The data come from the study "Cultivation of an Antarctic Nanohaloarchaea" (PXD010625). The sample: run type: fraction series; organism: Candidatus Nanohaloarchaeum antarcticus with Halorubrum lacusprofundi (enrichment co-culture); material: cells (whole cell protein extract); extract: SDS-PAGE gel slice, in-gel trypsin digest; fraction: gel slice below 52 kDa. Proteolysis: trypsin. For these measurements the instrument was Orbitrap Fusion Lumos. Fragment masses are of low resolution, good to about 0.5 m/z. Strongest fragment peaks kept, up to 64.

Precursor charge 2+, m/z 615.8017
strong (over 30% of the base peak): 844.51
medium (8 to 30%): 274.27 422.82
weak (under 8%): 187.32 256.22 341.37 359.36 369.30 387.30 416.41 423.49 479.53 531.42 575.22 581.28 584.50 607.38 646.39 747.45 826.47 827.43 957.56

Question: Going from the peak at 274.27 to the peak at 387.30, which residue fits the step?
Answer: Observed 113.03, residue mass 113.08, matched to leucine or isoleucine (L/I).

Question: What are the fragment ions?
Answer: 416.41 y(3)+ +IQR, 531.42 y(4)+ +D, 646.39 y(5)+ +D, 747.45 y(6)+ +T, 844.51 y(7)+ +P, 422.82 y(7)++, 957.56 y(8)+ +L, 274.27 b(3)+ +GDT, 387.30 b(4)+ +L, 826.47 y(7)-H2O+, 256.22 b(3)-H2O+, 369.30 b(4)-H2O+, 359.36 a(4)+

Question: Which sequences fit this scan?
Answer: GDTLPTDDIQR (confident)

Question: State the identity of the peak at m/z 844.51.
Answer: mz=844.51; ion=y(7)+; description=the last 7 residues (PTDDIQR), charge 1+